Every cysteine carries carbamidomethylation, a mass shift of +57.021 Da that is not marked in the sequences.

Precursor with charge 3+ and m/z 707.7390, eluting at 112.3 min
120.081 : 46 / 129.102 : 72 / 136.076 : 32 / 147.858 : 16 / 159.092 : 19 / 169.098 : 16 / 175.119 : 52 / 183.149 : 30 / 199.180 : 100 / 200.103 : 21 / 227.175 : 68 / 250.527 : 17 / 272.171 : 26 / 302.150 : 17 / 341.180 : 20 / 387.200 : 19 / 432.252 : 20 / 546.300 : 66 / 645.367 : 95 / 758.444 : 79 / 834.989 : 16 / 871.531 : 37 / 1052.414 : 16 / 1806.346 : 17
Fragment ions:
ion	m/z
y1	175.119
y4	432.252
y5	546.300
y6	645.367
y7	758.444
y8	871.531
b2	227.175
y3-NH3	302.150
a2	199.180
internal-AQ	200.103
internal-PDK	341.180
Shortlist:
1) LIAQNPDKEQLLIVNLSGR [high]
Modifications: none; Molecular formula: C93H161N27O29; Bond coverage: 7 of 18; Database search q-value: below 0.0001; Protein match: Tryptophan synthase beta chain (trpB, B4EWH7); Residues the ladder does not order: A3-L11, L16-G18

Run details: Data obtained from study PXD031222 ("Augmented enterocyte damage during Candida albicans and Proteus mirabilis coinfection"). Species listed for the study: Candida albicans and Proteus mirabilis HI4320. Sample conditions: strain: HI4320; medium: KBM cell culture medium; treatment: none (unconditioned medium); time: 5 h. The proteins had been digested by trypsin. Instrument | Q Exactive HF.